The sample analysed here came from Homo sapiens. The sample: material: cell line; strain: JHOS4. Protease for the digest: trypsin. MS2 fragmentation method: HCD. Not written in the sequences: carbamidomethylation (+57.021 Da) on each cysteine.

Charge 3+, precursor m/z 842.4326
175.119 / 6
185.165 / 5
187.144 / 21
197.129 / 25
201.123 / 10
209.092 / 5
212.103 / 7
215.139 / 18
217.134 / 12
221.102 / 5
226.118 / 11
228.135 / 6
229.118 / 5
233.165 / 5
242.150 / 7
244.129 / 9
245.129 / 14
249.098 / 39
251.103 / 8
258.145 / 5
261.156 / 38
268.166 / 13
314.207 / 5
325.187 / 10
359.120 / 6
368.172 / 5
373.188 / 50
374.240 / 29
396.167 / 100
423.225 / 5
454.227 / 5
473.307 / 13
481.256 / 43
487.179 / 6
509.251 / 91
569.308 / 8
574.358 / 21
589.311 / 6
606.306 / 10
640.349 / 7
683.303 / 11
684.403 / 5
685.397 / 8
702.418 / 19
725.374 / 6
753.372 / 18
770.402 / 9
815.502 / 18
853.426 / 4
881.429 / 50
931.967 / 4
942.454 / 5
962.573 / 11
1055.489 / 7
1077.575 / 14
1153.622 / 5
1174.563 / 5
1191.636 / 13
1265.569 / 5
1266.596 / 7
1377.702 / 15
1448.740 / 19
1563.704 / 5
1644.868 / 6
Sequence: [Gln->pyro-Glu]-QHFIPFQPVAGENDFLQTVINK (prob. 99%)
Error: +0.4 ppm | Bond coverage: 16 of 21 | Source protein: Dedicator of cytokinesis protein 1 (DOCK1, Q14185) | Organism: Homo sapiens | Observed mass: 2524.276 Da | Order not shown by the fragments: Q1-H2, P8-V9, G11-E12, N13-D14, N21-K22
Ion assignments: {"396.167": "b3", "509.251": "b4", "881.429": "b7", "373.188": "PFQ internal", "481.256": "a4", "249.098": "b2", "261.156": "y2", "374.240": "y3", "197.129": "PV internal", "574.358": "y5", "1448.740": "y13", "702.418": "y6", "753.372": "b6", "815.502": "y7", "1377.702": "y12", "245.129": "PF internal", "1191.636": "y10", "268.166": "PVA internal", "473.307": "y4", "217.134": "PF-CO internal", "962.573": "y8", "226.118": "QP internal", "201.123": "TV internal", "606.306": "b5", "325.187": "QPV internal", "244.129": "y2-NH3", "685.397": "y6-NH3", "569.308": "PFQPV internal", "242.150": "LQ internal", "640.349": "PFQPVA internal", "725.374": "a6", "228.135": "IN internal", "1644.868": "y15", "359.120": "END internal", "221.102": "a2", "454.227": "PVAGE internal", "1563.704": "b14", "684.403": "y6-H2O", "314.207": "TVI internal", "368.172": "a3"}